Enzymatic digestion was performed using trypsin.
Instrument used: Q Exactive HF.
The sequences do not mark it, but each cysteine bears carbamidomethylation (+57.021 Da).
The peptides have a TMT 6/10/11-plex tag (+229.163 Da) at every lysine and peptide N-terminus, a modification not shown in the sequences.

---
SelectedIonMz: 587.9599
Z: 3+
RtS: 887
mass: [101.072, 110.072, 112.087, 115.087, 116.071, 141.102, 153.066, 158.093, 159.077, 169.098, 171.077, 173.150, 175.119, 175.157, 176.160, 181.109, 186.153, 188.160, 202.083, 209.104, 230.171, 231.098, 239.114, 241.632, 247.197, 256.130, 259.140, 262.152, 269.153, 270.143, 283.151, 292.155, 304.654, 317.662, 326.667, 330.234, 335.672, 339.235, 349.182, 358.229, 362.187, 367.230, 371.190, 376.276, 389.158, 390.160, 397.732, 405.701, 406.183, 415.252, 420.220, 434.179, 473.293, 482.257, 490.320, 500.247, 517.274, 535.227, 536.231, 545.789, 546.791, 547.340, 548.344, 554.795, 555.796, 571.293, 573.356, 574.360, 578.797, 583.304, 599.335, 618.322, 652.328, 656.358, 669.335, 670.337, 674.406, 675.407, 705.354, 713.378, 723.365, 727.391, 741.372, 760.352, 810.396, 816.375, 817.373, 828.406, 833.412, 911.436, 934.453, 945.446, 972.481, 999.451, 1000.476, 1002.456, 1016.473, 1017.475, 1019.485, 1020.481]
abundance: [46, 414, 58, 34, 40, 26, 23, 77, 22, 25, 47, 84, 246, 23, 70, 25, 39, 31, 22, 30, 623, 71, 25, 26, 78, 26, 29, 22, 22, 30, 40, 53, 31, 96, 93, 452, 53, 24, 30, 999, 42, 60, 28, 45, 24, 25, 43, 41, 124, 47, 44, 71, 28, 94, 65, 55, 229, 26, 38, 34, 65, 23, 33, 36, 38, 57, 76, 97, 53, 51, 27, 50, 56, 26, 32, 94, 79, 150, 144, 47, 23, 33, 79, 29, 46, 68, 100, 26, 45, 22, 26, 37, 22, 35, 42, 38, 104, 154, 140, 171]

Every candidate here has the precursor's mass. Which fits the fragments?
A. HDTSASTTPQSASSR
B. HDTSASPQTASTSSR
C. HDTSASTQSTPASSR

Candidate C, HDTSASTQSTPASSR. b and y ions matched to peaks: 16 for A, 15 for B and 20 for C.

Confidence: 99%
Labelled peaks:
ion	m/z
y1	175.119
y2	262.152
y3	349.182
y4	420.220
y5	517.274
y5(2+)	259.140
y6	618.322
y7	705.354
y8	833.412
y9	934.453
b1	367.230
b2	482.257
b2(2+)	241.632
b3	583.304
b3(2+)	292.155
b4	670.337
b4(2+)	335.672
b5	741.372
b5(2+)	371.190
b6	828.406
y1-NH3	158.093
y5-NH3	500.247
b3-H2O(2+)	283.151
b4-H2O	652.328
b4-H2O(2+)	326.667
b5-H2O	723.365
b5-H2O(2+)	362.187
b6-H2O	810.396
b6-H2O(2+)	405.701
b7-H2O	911.436
a1	339.235
a5	713.378
int(PAS)	256.130
int(TPA)	270.143
Q immonium	101.072
H immonium	110.072
R-NH3 immonium	112.087
cleaved tag	230.171